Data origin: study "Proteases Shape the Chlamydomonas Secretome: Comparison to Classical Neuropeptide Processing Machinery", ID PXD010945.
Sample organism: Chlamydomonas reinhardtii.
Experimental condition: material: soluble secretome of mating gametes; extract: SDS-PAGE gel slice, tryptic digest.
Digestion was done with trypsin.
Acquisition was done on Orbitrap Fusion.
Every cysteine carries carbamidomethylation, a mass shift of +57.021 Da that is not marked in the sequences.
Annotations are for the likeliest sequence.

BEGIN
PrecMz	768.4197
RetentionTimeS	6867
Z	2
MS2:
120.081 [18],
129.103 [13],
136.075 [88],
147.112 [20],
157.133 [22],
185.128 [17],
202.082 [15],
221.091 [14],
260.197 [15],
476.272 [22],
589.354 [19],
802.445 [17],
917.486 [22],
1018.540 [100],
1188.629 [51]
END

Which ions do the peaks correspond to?
y1-H2O (129.103), imm(Y) (136.075), y1 (147.112), a2 (157.133), b2 (185.128), int. YG (221.091), y2 (260.197), y4 (476.272), y5 (589.354), y9 (917.486), y10 (1018.540), y12 (1188.629)

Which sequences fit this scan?
ALYGLTDAAALTDLK
ID confidence: firm, 99%

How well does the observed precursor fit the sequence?
Expected m/z 768.4194; deviation +0.4 ppm.

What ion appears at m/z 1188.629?
For m/z 1188.629, the assignment is y12: the last 12 residues (GLTDAAALTDLK), charge 1+.

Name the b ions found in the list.
b2.